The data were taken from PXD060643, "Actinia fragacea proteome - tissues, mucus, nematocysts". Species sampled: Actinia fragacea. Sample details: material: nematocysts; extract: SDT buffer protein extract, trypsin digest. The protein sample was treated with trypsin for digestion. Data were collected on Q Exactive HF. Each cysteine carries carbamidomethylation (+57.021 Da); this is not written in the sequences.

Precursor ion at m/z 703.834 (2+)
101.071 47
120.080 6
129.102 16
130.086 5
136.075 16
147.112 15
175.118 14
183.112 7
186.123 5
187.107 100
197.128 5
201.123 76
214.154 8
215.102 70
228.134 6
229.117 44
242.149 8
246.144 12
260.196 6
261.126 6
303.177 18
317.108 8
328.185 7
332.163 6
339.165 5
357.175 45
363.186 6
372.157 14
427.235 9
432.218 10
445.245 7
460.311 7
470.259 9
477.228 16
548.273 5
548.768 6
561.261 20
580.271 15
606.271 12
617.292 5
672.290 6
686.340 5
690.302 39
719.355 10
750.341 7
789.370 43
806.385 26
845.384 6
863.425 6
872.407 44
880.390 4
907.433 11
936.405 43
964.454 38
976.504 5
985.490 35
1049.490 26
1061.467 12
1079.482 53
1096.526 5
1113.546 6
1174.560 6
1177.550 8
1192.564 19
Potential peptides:
- DVLDGTSLENSEK | firm, 99%
Mods: none
Formula: C57H95N15O26
Calculated monoisotopic mass: 1405.6573 Da
Protein match: Hephaestin-like protein isoform X1 (LOC116308768, A0A6P8J5W3)
Position in protein: 762-774
Measured neutral mass: 1405.653 Da
Order taken from the database: D1-V2, S11-E12
Fragment matches: 129.102 = y1-H2O, 130.086 = y1-NH3, 147.112 = y1, 187.107 = a2, 215.102 = b2, 328.185 = b3, 339.165 = internal LEN-H2O, 357.175 = internal LEN, 363.186 = y3, 477.228 = y4, 606.271 = y5, 719.355 = y6, 806.385 = y7, 907.433 = y8, 964.454 = y9, 1061.467 = y10-H2O, 1079.482 = y10, 1174.560 = y11-H2O, 1192.564 = y11